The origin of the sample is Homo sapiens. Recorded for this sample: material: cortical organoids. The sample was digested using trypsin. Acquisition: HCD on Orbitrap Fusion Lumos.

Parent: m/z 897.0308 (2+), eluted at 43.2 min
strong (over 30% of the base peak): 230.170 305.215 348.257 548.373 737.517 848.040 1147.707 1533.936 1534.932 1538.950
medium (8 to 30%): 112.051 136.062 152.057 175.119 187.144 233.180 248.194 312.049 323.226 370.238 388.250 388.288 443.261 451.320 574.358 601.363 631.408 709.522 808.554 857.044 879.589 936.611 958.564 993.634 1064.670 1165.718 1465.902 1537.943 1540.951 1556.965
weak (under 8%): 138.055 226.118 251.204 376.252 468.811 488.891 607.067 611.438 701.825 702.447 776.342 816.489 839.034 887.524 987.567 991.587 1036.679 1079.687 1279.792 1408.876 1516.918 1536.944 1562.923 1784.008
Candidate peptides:
* [TMTpro]-K[TMTpro]AAGGAT[Phospho]PK[TMTpro] (0.99)
Mods: a TMTpro tag on the N-terminus, a TMTpro tag on K1, phosphorylation on T7 and a TMTpro tag on K9
Elemental formula: C58[13C]21H137N14[15N]6O23P
Precursor error: +2.3 ppm
From protein: Histone H1.2 (H1-2, P16403)
Protein positions: 140-148
Measured neutral mass: 1792.047 Da
Stretches of unproven order: none
Marked peaks:
mz,ion
305.22,intact tag
451.32,y(1)+
468.81,b(4)++
548.37,y(2)+
574.36,b(7)-H3PO4++
631.41,y(3)-H3PO4+
702.45,y(4)-H3PO4+
709.52,a(1)+
737.52,b(1)+
808.55,b(2)+
816.49,y(6)-H3PO4+
848.04,precursor-H3PO4++
879.59,b(3)+
887.52,y(7)-H3PO4+
936.61,b(4)+
958.56,y(8)-H3PO4+
993.63,b(5)+
1036.68,a(6)+
1064.67,b(6)+
1147.71,b(7)-H3PO4+